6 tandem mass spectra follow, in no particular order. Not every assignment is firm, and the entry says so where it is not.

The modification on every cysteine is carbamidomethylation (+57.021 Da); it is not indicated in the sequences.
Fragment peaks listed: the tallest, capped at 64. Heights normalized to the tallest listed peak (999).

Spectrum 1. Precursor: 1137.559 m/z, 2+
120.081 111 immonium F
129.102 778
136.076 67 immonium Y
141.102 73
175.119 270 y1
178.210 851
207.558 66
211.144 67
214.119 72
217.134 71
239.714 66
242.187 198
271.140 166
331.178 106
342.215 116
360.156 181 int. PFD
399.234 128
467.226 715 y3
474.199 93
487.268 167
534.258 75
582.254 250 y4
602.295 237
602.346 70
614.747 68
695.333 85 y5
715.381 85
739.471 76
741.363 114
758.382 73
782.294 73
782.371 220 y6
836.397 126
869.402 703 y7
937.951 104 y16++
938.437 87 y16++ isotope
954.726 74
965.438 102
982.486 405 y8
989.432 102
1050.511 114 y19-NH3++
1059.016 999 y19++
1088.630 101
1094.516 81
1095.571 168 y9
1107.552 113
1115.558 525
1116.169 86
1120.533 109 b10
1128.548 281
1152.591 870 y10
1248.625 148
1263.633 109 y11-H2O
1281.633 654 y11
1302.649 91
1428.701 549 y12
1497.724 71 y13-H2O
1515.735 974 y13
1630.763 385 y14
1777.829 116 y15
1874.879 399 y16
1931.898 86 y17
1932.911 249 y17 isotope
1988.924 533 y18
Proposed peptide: [+42.0106]-IKGGPFDSFEGLISSIDYER selected as M+2
Confidence: 0.99
Theoretical neutral mass: 2271.1059 Da; Residues whose order the peaks leave open: Y18-E19

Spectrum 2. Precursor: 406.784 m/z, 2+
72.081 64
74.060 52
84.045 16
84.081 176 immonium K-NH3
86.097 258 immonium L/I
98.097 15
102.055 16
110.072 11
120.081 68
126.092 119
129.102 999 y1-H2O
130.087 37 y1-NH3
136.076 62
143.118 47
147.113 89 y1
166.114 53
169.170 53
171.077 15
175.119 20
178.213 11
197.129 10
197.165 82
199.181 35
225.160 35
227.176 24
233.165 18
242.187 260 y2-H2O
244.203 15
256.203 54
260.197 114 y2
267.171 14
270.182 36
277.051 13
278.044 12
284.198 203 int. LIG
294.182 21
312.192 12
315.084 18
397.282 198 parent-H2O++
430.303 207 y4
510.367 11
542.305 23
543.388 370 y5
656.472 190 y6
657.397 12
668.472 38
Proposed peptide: [+42.0106]-ILIGLIK selected as M+1
Confidence: 0.90
Theoretical neutral mass: 810.5579 Da; Residues whose order the peaks leave open: G4-L5

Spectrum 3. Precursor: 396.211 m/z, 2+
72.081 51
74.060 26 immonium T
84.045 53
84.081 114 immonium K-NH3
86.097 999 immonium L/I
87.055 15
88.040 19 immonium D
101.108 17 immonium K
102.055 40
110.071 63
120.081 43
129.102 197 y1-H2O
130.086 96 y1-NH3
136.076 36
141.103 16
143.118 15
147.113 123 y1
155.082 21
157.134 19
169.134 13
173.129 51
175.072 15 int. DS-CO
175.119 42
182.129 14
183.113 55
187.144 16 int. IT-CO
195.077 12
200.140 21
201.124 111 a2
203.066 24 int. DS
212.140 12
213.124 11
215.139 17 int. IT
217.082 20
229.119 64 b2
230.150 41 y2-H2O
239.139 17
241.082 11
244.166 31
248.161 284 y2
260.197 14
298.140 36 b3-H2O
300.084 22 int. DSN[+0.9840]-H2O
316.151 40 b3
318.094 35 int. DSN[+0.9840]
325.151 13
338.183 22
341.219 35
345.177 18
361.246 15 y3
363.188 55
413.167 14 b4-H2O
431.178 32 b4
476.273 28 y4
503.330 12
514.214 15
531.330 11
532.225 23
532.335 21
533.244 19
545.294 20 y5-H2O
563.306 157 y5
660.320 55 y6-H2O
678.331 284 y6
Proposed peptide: IDSN[+0.9840]ITK
Confidence: 0.99
Theoretical neutral mass: 790.4072 Da; Residues whose order the peaks leave open: none

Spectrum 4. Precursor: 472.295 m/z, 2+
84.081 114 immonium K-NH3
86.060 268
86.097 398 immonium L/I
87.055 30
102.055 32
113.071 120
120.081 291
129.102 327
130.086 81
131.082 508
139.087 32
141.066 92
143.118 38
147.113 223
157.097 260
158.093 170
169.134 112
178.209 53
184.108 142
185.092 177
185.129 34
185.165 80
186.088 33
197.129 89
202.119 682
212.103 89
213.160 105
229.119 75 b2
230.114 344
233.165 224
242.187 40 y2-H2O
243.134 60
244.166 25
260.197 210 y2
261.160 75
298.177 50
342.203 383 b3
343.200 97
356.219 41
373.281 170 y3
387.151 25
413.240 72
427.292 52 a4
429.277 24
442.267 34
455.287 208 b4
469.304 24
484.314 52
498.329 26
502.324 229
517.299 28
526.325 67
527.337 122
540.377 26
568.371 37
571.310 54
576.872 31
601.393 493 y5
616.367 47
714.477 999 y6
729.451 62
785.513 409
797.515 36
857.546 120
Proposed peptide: LN[+0.9840]LIN[+0.9840]IKL selected as M+1
Confidence: 0.90
Theoretical neutral mass: 941.5797 Da; Residues whose order the peaks leave open: L1-N2, K7-L8

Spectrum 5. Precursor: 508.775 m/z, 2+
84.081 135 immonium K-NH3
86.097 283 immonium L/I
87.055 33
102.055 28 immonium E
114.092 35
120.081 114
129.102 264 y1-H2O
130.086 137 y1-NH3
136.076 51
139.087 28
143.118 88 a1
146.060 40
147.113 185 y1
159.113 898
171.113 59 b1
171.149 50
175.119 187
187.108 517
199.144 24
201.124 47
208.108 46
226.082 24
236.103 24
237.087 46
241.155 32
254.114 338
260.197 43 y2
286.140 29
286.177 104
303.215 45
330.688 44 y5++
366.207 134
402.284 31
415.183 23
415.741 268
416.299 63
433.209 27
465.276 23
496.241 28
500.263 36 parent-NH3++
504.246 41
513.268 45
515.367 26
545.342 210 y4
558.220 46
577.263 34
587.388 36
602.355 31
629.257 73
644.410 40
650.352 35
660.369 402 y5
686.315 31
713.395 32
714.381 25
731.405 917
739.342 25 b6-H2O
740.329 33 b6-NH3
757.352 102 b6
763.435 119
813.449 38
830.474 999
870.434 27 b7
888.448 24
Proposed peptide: [+42.0106]-KEGN[+0.9840]REIK
Confidence: 0.98
Theoretical neutral mass: 1015.5298 Da; Residues whose order the peaks leave open: E2-G3, R5-E6

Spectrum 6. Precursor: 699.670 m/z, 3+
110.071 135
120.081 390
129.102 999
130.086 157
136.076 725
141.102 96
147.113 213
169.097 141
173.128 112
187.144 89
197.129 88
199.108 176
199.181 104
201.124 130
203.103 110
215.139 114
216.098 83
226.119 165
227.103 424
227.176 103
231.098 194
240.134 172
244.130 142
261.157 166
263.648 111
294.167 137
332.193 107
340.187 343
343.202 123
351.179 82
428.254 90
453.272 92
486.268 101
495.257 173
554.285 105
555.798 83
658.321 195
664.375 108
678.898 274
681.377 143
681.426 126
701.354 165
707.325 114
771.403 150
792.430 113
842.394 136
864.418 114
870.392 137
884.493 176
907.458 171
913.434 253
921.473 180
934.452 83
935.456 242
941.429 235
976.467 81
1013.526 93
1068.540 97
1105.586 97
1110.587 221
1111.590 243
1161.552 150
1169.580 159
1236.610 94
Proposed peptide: no peptide assigned

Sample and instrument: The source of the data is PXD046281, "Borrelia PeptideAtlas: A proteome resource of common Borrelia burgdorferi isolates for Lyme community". Derived from Borreliella burgdorferi.